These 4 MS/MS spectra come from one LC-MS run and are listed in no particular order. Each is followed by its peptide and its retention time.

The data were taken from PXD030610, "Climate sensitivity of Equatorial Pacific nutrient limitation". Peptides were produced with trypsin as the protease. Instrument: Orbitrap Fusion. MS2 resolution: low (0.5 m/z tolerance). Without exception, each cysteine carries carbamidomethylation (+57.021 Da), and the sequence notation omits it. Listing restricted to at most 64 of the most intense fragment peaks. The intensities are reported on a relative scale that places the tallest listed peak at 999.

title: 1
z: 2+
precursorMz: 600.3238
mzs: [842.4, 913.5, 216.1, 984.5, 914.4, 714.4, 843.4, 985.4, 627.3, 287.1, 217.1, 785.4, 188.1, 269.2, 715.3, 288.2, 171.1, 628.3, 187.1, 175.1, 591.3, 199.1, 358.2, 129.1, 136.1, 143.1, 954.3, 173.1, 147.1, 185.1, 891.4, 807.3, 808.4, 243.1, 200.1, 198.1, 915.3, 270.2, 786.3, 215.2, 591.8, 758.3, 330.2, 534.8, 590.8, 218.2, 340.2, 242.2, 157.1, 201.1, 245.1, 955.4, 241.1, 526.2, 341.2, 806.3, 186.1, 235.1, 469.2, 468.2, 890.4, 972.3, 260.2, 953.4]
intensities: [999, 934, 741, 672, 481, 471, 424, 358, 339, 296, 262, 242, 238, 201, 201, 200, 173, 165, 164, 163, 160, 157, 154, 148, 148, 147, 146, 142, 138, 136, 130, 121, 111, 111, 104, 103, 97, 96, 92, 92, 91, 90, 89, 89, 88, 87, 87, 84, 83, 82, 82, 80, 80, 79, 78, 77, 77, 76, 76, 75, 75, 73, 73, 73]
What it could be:
  NTAAGASPIELR	99%
Identified fragments:
175.1  y1
288.2  y2
627.3  y5
714.4  y6
785.4  y7
842.4  y8
913.5  y9
984.5  y10
216.1  b2
287.1  b3
358.2  b4
157.1  y1-H2O
198.1  b2-H2O
199.1  b2-NH3
269.2  b3-H2O
340.2  b4-H2O
468.2  b6-H2O
469.2  b6-NH3
188.1  a2
330.2  a4
591.3  precursor-H2O++
628.3  y5 iso1
715.3  y6 iso1
786.3  y7 iso1
843.4  y8 iso1
914.4  y9 iso1
985.4  y10 iso1
RT (min): 31.0

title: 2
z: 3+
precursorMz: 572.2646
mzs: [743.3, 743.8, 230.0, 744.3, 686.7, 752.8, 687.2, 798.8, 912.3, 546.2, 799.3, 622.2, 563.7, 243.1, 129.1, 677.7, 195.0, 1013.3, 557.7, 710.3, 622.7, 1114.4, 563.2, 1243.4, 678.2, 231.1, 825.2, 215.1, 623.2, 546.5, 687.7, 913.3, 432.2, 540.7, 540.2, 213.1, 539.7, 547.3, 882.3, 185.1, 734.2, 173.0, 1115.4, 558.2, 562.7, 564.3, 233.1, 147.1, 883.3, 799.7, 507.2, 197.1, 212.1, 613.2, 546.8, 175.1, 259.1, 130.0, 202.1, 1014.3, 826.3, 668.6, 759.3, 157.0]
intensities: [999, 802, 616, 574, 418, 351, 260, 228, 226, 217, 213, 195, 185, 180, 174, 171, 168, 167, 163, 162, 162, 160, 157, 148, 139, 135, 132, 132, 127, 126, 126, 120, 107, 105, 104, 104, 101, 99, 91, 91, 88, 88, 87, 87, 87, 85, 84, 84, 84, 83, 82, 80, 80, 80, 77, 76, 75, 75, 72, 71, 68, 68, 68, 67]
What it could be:
  TQIEETTSDYDREK	99%
Identified fragments:
147.1  y1
432.2  y3
710.3  y5
825.2  y6
912.3  y7
1013.3  y8
507.2  y8++
1114.4  y9
557.7  y9++
1243.4  y10
622.2  y10++
686.7  y11++
743.3  y12++
230.0  b2
129.1  y1-H2O
259.1  y2-NH3
613.2  y10-H2O++
677.7  y11-H2O++
734.2  y12-H2O++
212.1  b2-H2O
202.1  a2
826.3  y6 iso1
913.3  y7 iso1
1014.3  y8 iso1
1115.4  y9 iso1
RT (min): 19.5

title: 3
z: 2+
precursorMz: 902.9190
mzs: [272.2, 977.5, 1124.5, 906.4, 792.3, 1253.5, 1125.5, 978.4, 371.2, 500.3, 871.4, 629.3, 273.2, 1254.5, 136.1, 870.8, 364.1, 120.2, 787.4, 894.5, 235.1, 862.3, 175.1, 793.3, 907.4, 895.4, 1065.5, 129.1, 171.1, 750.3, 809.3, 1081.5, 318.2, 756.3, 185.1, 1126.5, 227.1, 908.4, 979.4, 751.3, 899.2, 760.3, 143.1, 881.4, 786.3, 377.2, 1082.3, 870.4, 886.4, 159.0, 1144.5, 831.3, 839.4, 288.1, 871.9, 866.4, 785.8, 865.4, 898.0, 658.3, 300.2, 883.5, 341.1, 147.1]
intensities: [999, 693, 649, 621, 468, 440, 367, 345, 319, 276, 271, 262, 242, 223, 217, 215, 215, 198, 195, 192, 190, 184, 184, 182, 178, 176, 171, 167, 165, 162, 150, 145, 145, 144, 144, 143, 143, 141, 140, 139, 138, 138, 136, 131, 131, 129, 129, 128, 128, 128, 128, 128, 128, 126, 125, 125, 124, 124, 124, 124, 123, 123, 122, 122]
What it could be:
  GIFSM[Oxidation]EFANYEEVPR	99%
Identified fragments:
175.1  y1
272.2  y2
371.2  y3
500.3  y4
629.3  y5
792.3  y6
906.4  y7
977.5  y8
1124.5  y9
1253.5  y10
171.1  b2
318.2  b3
300.2  b3-H2O
881.4  b8-H2O
143.1  a2
377.2  a4
871.4  a8
120.2  immonium F
136.1  immonium Y
793.3  y6 iso1
907.4  y7 iso1
978.4  y8 iso1
1125.5  y9 iso1
1254.5  y10 iso1
RT (min): 57.2

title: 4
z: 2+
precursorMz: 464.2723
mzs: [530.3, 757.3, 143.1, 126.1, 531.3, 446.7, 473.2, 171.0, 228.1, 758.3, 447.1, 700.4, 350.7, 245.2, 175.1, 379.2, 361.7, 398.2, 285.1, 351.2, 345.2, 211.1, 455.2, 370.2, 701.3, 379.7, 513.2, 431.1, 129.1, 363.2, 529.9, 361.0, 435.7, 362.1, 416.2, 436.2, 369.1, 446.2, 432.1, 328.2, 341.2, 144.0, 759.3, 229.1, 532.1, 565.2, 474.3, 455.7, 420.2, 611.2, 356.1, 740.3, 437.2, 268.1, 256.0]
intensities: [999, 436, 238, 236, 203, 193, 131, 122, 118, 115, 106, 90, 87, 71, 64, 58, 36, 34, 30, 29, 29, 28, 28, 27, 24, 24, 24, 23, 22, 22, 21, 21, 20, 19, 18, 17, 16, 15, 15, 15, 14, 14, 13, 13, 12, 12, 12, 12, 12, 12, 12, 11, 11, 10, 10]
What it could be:
  GLGGLGGLAGR	98%
Identified fragments:
175.1  y1
473.2  y5
530.3  y6
700.4  y8
350.7  y8++
757.3  y9
379.2  y9++
435.7  y10++
171.0  b2
228.1  b3
513.2  y6-NH3
143.1  a2
370.2  a5
474.3  y5 iso1
531.3  y6 iso1
701.3  y8 iso1
758.3  y9 iso1
RT (min): 13.3